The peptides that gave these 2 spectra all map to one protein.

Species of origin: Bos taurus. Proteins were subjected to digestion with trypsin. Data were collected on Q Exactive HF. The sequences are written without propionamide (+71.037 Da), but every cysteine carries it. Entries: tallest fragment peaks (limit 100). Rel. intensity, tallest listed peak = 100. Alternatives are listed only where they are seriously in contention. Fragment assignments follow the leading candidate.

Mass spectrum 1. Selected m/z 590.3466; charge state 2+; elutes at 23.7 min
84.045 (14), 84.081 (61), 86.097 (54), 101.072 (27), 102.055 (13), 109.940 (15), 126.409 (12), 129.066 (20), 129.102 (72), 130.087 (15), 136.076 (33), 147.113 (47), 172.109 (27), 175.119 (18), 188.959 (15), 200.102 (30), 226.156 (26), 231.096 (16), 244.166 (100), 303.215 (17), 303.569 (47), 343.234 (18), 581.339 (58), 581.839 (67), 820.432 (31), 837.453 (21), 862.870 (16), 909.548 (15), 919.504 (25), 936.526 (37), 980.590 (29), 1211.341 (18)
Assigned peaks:
147.113,y1+ +K
244.166,y2+ +P
343.234,y3+ +V
909.548,y8+
980.590,y9+ +A
200.102,b2+ +QA
837.453,b8+
936.526,b9+ +V
129.102,y1-H2O+
130.087,y1-NH3+
226.156,y2-H2O+
820.432,b8-NH3+
919.504,b9-NH3+
101.072,a1+
172.109,a2+
581.339,parent-H2O++
84.045,Imm-E-H2O
84.081,Imm-K-NH3
86.097,Imm-L/I
102.055,Imm-E
581.839,parent-H2O++ iso1
Proposed sequence: QAALARPEVPK [confident, 98%]

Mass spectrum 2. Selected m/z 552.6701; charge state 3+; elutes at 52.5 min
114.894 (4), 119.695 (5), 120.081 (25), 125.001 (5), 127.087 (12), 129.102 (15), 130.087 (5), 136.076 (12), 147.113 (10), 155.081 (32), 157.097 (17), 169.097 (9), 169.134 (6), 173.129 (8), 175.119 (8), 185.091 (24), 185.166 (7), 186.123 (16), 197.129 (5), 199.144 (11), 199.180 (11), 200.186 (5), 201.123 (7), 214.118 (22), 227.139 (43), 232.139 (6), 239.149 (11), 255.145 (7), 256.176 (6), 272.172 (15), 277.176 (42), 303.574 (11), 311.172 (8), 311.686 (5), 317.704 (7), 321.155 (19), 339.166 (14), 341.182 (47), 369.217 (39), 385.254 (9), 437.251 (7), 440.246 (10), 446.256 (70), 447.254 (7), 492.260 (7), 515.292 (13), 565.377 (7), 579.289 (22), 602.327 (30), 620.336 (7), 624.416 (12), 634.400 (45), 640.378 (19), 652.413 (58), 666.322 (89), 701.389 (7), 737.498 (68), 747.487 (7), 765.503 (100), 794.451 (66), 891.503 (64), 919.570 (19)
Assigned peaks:
175.119,y1+ +R
272.172,y2+ +P
385.254,y3+ +L
277.176,y5++ +PA
640.378,y6+ +S
369.217,y7++ +P
794.451,y8+ +G
891.503,y9+ +P
446.256,y9++
256.176,b2+ +VR
565.377,b5+ +PVL
652.413,b6+ +S
765.503,b7+ +L
919.570,b9+ +PG
255.145,y2-NH3+
311.686,y6-H2O++
437.251,y9-H2O++
239.149,b2-NH3+
120.081,b2-NH3++
634.400,b6-H2O+
317.704,b6-H2O++
747.487,b7-H2O+
624.416,a6+
737.498,a7+
127.087,int(PG-CO)
155.081,int(PG)
157.097,int(PS-CO)
169.097,int(PA)
169.134,int(PV-CO)
173.129,int(LS-CO)
185.091,int(PS)
197.129,int(PV)
201.123,int(LS)
339.166,int(PGPS)
Proposed sequence: VRPVLSLPGPSPALPR [confident, 99%]

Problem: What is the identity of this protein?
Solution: MISP family member 3 (MISP3, F1N705).

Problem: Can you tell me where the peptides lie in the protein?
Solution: VRPVLSLPGPSPALPR (39-54), QAALARPEVPK (76-86).

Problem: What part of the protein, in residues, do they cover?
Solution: 27 of 273 residues; coverage 10%.